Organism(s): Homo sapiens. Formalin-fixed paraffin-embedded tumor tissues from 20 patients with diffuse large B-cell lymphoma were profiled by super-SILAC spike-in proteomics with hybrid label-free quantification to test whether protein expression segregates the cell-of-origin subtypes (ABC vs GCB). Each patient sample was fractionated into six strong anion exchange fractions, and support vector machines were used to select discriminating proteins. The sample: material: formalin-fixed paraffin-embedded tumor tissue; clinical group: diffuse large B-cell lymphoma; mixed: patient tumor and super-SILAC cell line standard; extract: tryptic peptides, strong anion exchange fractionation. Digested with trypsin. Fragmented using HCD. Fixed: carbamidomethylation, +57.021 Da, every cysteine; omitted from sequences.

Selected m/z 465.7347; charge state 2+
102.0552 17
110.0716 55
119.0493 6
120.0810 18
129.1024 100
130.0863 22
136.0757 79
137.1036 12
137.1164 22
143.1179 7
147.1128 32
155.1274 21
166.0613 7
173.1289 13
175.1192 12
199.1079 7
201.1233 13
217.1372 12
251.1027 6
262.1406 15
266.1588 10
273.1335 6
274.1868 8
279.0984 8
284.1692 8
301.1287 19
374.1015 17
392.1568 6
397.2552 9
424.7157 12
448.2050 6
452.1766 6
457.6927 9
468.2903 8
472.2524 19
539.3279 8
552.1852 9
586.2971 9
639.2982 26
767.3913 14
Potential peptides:
1. YKDYVDK, probability 98%
PTMs: none | Elemental formula: C43H63N9O14 | Theoretical neutral mass: 929.4494 Da | Protein match: G patch domain-containing protein 8 (GPATCH8, Q9UKJ3) | Location: 115-121 | Species: Homo sapiens | Observed mass: 929.455 Da | Residues the ladder does not order: D3-V5
Fragment ions:
102.0552 17 unknown
110.0716 55 unknown
119.0493 6 unknown
120.0810 18 unknown
129.1024 100 y1-H2O
130.0863 22 y1-NH3
136.0757 79 imm. Y
137.1036 12 unknown
137.1164 22 unknown
143.1179 7 unknown
147.1128 32 y1
155.1274 21 unknown
166.0613 7 unknown
173.1289 13 unknown
175.1192 12 unknown
199.1079 7 unknown
201.1233 13 unknown
217.1372 12 unknown
251.1027 6 unknown
262.1406 15 y2
266.1588 10 unknown
273.1335 6 unknown
274.1868 8 unknown
279.0984 8 unknown
284.1692 8 unknown
301.1287 19 unknown
374.1015 17 unknown
392.1568 6 unknown
397.2552 9 unknown
424.7157 12 unknown
448.2050 6 unknown
452.1766 6 unknown
457.6927 9 unknown
468.2903 8 unknown
472.2524 19 unknown
539.3279 8 unknown
552.1852 9 unknown
586.2971 9 unknown
639.2982 26 y5
767.3913 14 y6